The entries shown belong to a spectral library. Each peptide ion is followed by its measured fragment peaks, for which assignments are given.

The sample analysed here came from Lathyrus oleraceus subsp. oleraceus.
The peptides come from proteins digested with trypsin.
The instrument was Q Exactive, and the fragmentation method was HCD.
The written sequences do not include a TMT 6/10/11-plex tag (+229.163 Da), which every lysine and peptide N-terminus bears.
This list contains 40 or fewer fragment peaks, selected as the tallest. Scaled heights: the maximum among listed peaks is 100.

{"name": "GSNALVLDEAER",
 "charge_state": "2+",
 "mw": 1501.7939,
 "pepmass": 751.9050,
 "mz_array": [175.119, 672.388, 559.303, 504.241, 230.170, 771.456, 488.267, 375.198, 531.309, 1348.684, 999.567, 644.393, 158.092, 1347.684, 287.191, 269.124, 393.233, 346.228, 374.223, 201.087, 460.272, 110.072, 1346.683, 116.071, 1345.689, 287.135, 486.229, 112.087, 245.077, 229.118, 1015.543, 304.162, 1330.661, 831.419, 652.425, 188.160, 186.153, 173.092, 340.161, 884.541],
 "intensity_array": [100, 98, 88, 85, 75, 48, 40, 33, 30, 28, 23, 20, 18, 16, 15, 15, 15, 14, 13, 12, 12, 11, 11, 11, 11, 10, 10, 9, 9, 9, 9, 9, 8, 8, 7, 7, 7, 7, 7, 7],
 "assignment": ["y1", "b5", "b4", "y4", "cleaved tag", "b6", "b3", "y3", "a4", "", "b8", "a5", "y1-NH3", "", "b1", "", "", "a2", "b2", "internal EA", "a3", "", "", "", "", "y2-NH3", "y4-H2O", "immonium R-NH3", "internal DE", "internal LD", "y9", "y2", "", "y7", "", "", "", "internal EA-CO", "", "b7"]}
Confidence in the match: secure

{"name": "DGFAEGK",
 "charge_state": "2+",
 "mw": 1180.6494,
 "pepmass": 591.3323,
 "mz_array": [230.170, 345.197, 433.297, 521.292, 549.287, 1026.540, 402.218, 620.323, 837.466, 273.212, 749.366, 1024.528, 633.376, 376.275, 110.072, 562.339, 188.160, 721.371, 824.397, 186.153, 173.149, 952.494, 120.081, 780.441, 1023.523, 176.159, 374.223, 248.181, 806.388, 560.325, 404.234, 1009.521, 1007.518, 1006.515, 175.156, 279.178, 682.348, 544.329, 201.087, 230.182],
 "intensity_array": [100, 39, 39, 35, 33, 28, 25, 24, 22, 20, 20, 19, 18, 17, 17, 15, 12, 12, 11, 9, 9, 7, 7, 6, 6, 6, 6, 6, 5, 5, 4, 4, 4, 4, 3, 3, 3, 3, 3, 3],
 "assignment": ["cleaved tag", "b1", "y2", "a3", "b3", "", "b2", "b4", "y6", "", "b5", "", "y4", "y1", "", "y3", "", "a5", "", "", "", "", "immonium F", "y5", "", "", "a2", "", "b6", "", "", "", "", "", "", "", "", "y3-H2O", "internal AE", ""]}
Confidence in the match: secure

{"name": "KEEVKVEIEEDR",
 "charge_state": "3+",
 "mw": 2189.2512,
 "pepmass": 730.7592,
 "mz_array": [230.170, 175.119, 290.146, 1018.579, 1017.071, 376.276, 345.196, 765.479, 419.188, 173.150, 156.123, 661.314, 301.207, 1008.561, 158.092, 273.212, 186.153, 155.126, 587.428, 112.087, 423.260, 651.425, 845.516, 188.160, 116.071, 1880.015, 586.337, 176.160, 510.656, 886.544, 573.361, 158.136, 700.958, 159.133, 1875.996, 1882.025, 409.263, 1016.571, 157.133, 110.071],
 "intensity_array": [100, 88, 35, 26, 24, 15, 15, 15, 14, 14, 13, 12, 11, 11, 11, 10, 10, 10, 10, 9, 9, 8, 8, 7, 7, 7, 7, 7, 7, 7, 6, 6, 6, 6, 6, 6, 6, 6, 6, 5],
 "assignment": ["cleaved tag", "y1", "y2", "", "", "", "", "b7²⁺", "y3", "", "", "y5", "", "", "y1-NH3", "", "", "", "b1", "immonium R-NH3", "b3²⁺", "b5²⁺", "b3", "", "", "", "", "", "", "b9²⁺", "", "", "b6²⁺", "", "", "", "", "", "", ""]}
Confidence in the match: secure

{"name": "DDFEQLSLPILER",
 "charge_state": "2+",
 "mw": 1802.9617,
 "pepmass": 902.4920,
 "mz_array": [460.224, 175.119, 864.393, 736.333, 230.170, 345.197, 1046.498, 183.149, 211.144, 607.295, 977.476, 120.081, 627.382, 1344.754, 1064.513, 388.239, 1649.857, 400.219, 324.228, 376.275, 708.342, 243.134, 753.363, 827.499, 1648.854, 158.092, 836.396, 273.212, 1036.518, 579.297, 215.139, 940.580, 110.071, 311.171, 610.354, 1177.587, 186.153, 368.672, 489.359, 175.126],
 "intensity_array": [100, 100, 65, 61, 58, 49, 44, 44, 40, 31, 28, 26, 26, 25, 22, 20, 19, 18, 18, 18, 18, 17, 17, 16, 16, 16, 14, 14, 13, 13, 13, 13, 12, 12, 11, 11, 11, 11, 11, 10],
 "assignment": ["b2", "y1", "b5", "b4", "cleaved tag", "b1", "b7-H2O", "internal LP-CO", "internal LP", "b3", "b6", "immonium F", "y5", "y11", "b7", "", "", "y3-NH3", "internal LPI", "", "a4", "internal LE", "", "y7", "", "y1-NH3", "a5", "", "a7", "a3", "internal LE-CO", "y8", "", "", "y5-NH3", "b8", "", "", "", ""]}
Confidence in the match: secure

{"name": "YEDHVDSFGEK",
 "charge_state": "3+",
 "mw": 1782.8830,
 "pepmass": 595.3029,
 "mz_array": [637.303, 110.072, 230.170, 373.687, 562.339, 387.684, 376.275, 522.276, 774.362, 364.682, 494.733, 505.318, 796.440, 393.233, 911.467, 120.081, 565.318, 709.408, 746.366, 539.302, 494.281, 173.150, 207.113, 186.153, 365.238, 225.098, 253.093, 416.234, 756.351, 236.066, 576.355, 378.679, 136.076, 209.140, 636.299, 744.445, 215.102, 647.392, 169.097, 529.243],
 "intensity_array": [100, 84, 38, 35, 25, 23, 21, 14, 13, 9, 9, 9, 9, 8, 8, 8, 7, 7, 6, 4, 4, 4, 3, 3, 3, 3, 3, 3, 3, 3, 3, 3, 3, 2, 2, 2, 2, 2, 2, 2],
 "assignment": ["b3", "immonium H", "cleaved tag", "", "y3", "b4²⁺", "y1", "b2", "b4", "", "b6²⁺", "y2", "y5", "b1", "y6", "immonium F", "", "y4", "a4", "", "a2", "", "", "", "a1", "internal DH-CO", "internal DH", "", "b4-H2O", "", "", "b4-H2O²⁺", "immonium Y", "", "", "", "internal VD", "", "", "b7-H2O²⁺"]}
Confidence in the match: secure